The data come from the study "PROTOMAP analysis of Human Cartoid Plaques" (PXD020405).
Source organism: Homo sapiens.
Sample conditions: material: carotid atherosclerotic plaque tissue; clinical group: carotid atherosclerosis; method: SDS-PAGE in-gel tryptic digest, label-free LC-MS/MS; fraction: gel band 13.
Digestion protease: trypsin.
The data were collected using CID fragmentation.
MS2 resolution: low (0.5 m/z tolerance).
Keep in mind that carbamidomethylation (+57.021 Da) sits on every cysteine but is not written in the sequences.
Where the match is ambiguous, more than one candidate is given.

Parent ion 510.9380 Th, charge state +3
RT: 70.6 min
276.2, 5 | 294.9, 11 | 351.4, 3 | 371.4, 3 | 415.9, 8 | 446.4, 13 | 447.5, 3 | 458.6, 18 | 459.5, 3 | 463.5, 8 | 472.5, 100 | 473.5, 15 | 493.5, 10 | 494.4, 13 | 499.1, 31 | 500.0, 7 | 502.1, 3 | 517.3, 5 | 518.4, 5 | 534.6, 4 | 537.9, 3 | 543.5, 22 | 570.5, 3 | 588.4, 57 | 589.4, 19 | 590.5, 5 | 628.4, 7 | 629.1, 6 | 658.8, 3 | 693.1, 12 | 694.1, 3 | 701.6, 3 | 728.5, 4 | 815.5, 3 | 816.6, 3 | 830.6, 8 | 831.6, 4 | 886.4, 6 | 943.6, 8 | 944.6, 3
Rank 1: SKQLEEDIAAK[+42.0106]EK (fairly high, 90%)
Modified residues: acetylation on K11; Calculated mass: 1529.7937 Da; Share of listed intensity explained: 75%; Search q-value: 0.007; Organism: Homo sapiens; Observed mass: 1529.792 Da
Peaks accounted for: y2 at 276.2; y3 at 446.4; y4 at 517.3; y5 at 588.4; y5^2 at 294.9; y6 at 701.6; y6^2 at 351.4; y9^2 at 537.9; b7 at 830.6; b7^2 at 415.9; b8 at 943.6; b8^2 at 472.5; b10^2 at 543.5; b11^2 at 628.4; b12^2 at 693.1; y5-H2O at 570.5; b8-H2O^2 at 463.5; b9-H2O^2 at 499.1; y3 13C at 447.5; y5 13C at 589.4; b7 13C at 831.6; b8 13C at 944.6